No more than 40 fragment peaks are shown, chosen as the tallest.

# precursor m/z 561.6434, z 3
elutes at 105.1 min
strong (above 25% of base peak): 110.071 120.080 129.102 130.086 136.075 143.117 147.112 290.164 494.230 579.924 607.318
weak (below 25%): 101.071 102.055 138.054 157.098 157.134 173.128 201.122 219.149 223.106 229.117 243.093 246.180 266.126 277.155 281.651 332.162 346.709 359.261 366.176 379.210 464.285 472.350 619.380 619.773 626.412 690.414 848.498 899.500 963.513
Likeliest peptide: VEHQLIDSAAM[Oxidation]ILVK
P(correct): 0.99
Calculated monoisotopic mass: 1681.9073 Da | Error: +0.6 ppm | Intensity explained: 48% | Bonds covered: 12 of 14 | From protein: 3-isopropylmalate dehydrogenase (DASC09_000230, A0AAV5QES7) | Protein positions: 222-236 | Neutral mass: 1681.908 Da
Peak assignments: 147.112 is y1, 246.180 is y2, 359.261 is y3, 472.350 is y4, 619.380 is y5, 690.414 is y6, 848.498 is y8, 963.513 is y9, 229.117 is b2, 366.176 is b3, 494.230 is b4, 607.318 is b5, 129.102 is y1-H2O, 130.086 is y1-NH3, 201.122 is a2, 332.162 is int(AM[Oxidation]I), 379.210 is int(HQL), 101.071 is imm Q, 102.055 is imm E, 110.071 is imm H

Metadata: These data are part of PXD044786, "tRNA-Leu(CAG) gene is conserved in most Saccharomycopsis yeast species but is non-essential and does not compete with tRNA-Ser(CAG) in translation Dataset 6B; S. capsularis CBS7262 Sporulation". Sample origin: Saccharomycopsis capsularis. Proteolysis was carried out with trypsin. Fragmentation was carried out by HCD, with Q Exactive as the instrument.